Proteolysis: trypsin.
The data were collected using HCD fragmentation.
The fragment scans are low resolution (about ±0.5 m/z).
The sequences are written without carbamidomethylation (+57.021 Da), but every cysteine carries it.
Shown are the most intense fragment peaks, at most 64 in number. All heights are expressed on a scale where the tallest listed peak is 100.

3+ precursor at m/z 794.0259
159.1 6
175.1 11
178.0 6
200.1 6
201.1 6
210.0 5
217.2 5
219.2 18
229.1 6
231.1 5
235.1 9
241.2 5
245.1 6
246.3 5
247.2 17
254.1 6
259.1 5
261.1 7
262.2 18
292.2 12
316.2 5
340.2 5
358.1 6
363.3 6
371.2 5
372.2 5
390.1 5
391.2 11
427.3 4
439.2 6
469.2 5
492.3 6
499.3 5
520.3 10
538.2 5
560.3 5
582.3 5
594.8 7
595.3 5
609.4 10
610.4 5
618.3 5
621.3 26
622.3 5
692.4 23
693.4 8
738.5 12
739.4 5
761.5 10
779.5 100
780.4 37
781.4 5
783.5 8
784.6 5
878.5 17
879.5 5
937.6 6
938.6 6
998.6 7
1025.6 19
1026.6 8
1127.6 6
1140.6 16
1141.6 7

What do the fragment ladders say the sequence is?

Taking the precursor at m/z 794.0259 with its charge of 3+, we get a neutral mass of 2379.056 Da.

For the y series, read from the C-terminus and start from water plus a proton (19.018):
y1 175.1: +156.1 = R
y2 262.2: +87.1 = S
y3 391.2: +129.0 = E
y4 520.3: +129.1 = E
y5 621.3: +101.0 = T
y6 692.4: +71.1 = A
y7 779.5: +87.1 = S
y8 878.5: +99.0 = V
y9 1025.6: +147.1 = F
y10 1140.6: +115.0 = D
What remains between the final y ion and the whole peptide (MH+)? 1239.5 = a gap, left open

b ions in order from the N-terminus, measured from a proton (1.007):
b2 247.2: +246.2 = a gap that could be D + M, or F + V, or M(+15.99) + V
b 609.4: +362.2 = a gap, left open
b 738.5: +129.1 = E
b 998.6: +260.1 = a gap that could be E + M, or F + L/I, or L/I + M(+15.99), or P + Y
b 1127.6: +129.0 = E

Given the precursor mass, the b ion at 1127.6 and the y ion at 1140.6 break bonds that are 112.9 apart: L/I

The steps fix [246.2][362.2]E[260.1]ELDFVSATEESR, where a mass stands for residues that they leave open. Read L as L or I.

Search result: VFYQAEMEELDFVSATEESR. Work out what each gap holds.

246.2: VF, 246.137 by calculation
362.2: YQA, 362.159 by calculation
260.1: ME, 260.083 by calculation
Its calculated mass is 2379.058 Da, and the precursor gives 2379.056.

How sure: 99%
Fragment assignments: 175.1 = y1, 262.2 = y2, 391.2 = y3, 520.3 = y4, 621.3 = y5, 692.4 = y6, 779.5 = y7, 878.5 = y8, 1025.6 = y9, 1140.6 = y10, 247.2 = b2, 609.4 = b5, 738.5 = b6, 998.6 = b8, 1127.6 = b9, 761.5 = y7-H2O, 219.2 = a2, 622.3 = y5 13C, 693.4 = y6 13C, 739.4 = b6 13C, 780.4 = y7 13C, 879.5 = y8 13C, 1026.6 = y9 13C, 1141.6 = y10 13C